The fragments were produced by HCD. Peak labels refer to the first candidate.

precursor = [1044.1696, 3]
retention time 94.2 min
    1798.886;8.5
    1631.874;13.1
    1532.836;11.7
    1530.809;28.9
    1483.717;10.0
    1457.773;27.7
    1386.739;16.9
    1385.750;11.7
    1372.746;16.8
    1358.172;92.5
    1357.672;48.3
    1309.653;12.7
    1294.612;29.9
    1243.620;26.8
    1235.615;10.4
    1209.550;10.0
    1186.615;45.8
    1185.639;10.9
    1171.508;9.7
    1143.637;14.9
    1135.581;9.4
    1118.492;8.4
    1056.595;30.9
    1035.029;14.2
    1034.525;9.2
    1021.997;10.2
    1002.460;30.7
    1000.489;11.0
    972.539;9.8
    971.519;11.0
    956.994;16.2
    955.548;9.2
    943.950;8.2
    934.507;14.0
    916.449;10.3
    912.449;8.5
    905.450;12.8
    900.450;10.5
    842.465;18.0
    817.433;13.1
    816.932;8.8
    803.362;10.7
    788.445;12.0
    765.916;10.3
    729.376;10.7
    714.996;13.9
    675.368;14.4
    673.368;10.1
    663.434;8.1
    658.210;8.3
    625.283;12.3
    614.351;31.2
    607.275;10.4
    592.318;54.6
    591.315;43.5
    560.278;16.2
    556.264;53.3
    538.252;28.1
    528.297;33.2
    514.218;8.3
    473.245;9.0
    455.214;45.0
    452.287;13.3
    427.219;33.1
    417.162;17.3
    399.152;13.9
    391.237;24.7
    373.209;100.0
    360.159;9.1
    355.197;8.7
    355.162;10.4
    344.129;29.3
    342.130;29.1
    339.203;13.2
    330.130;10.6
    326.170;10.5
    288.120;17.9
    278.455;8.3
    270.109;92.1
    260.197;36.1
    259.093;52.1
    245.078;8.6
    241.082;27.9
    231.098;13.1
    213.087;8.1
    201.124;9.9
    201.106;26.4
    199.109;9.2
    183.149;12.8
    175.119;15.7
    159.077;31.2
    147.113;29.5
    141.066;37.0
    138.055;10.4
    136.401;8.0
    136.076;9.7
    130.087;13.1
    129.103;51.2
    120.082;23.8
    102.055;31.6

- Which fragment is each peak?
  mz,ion
147.113,y1
373.209,y3
614.351,y6
729.376,y7
842.465,y8
955.548,y9
1056.595,y10
1798.886,y16
1135.581,y21^2
1243.620,y23^2
1357.672,y25^2
159.077,b2
288.120,b3
417.162,b4
514.218,b5
129.103,y1-H2O
130.087,y1-NH3
355.197,y3-H2O
141.066,b2-H2O
270.109,b3-H2O
399.152,b4-H2O
339.203,int(AGLP)
344.129,int(PMD)
102.055,immonium E
120.082,immonium F
1358.172,y25^2 M+1

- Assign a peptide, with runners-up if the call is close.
  GTEEPMDTTSAVIHSENFQTLLDAGLPQ(deam)K
Reliability: confident, 99%

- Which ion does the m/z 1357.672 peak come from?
  The ion y25^2 gives the peak at m/z 1357.672; it corresponds to the last 25 residues (PMDTTSAVIHSENFQTLLDAGLPQK), charge 2+.

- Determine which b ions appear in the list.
  b2, b3, b4 and b5.

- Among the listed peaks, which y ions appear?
  y1, y3, y6, y7, y8, y9, y10, y16, y21, y23 and y25.

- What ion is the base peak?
  Ion: y3. m/z: 373.209. Corresponds to the last 3 residues (PQK), charge 1+.